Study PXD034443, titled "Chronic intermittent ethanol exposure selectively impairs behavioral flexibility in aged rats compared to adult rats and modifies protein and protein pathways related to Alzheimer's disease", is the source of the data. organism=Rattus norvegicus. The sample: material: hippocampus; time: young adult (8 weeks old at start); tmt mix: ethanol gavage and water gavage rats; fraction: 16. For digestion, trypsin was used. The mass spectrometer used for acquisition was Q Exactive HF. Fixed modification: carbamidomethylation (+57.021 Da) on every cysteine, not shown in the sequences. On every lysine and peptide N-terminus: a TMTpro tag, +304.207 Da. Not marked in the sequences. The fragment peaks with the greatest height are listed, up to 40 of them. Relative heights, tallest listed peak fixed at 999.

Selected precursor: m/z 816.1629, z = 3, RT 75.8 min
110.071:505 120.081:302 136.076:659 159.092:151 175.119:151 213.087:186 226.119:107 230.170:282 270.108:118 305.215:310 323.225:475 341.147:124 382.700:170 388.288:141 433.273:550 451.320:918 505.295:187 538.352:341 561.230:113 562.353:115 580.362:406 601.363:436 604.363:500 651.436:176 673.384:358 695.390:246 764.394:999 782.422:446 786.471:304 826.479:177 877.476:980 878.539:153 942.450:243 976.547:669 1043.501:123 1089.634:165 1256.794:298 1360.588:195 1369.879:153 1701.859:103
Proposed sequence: KLLYELSNPEISK
Probability: 90%
Next best: nothing close
Modifications: only the fixed ones
Molecular formula: C94[13C]21H191N19[15N]6O31
Bond coverage: 3 of 12
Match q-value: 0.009
Order not fixed by the main ion series: K1-E10
Peak assignments:
110.071 505 ?
120.081 302 ?
136.076 659 imm Y
159.092 151 ?
175.119 151 ?
213.087 186 ?
226.119 107 ?
230.170 282 ?
270.108 118 ?
305.215 310 tag ion
323.225 475 ?
341.147 124 ?
382.700 170 ?
388.288 141 ?
433.273 550 ?
451.320 918 y1
505.295 187 ?
538.352 341 y2
561.230 113 ?
562.353 115 ?
580.362 406 ?
601.363 436 ?
604.363 500 ?
651.436 176 y3
673.384 358 ?
695.390 246 ?
764.394 999 ?
782.422 446 ?
786.471 304 ?
826.479 177 ?
877.476 980 ?
878.539 153 ?
942.450 243 ?
976.547 669 ?
1043.501 123 ?
1089.634 165 ?
1256.794 298 ?
1360.588 195 ?
1369.879 153 ?
1701.859 103 ?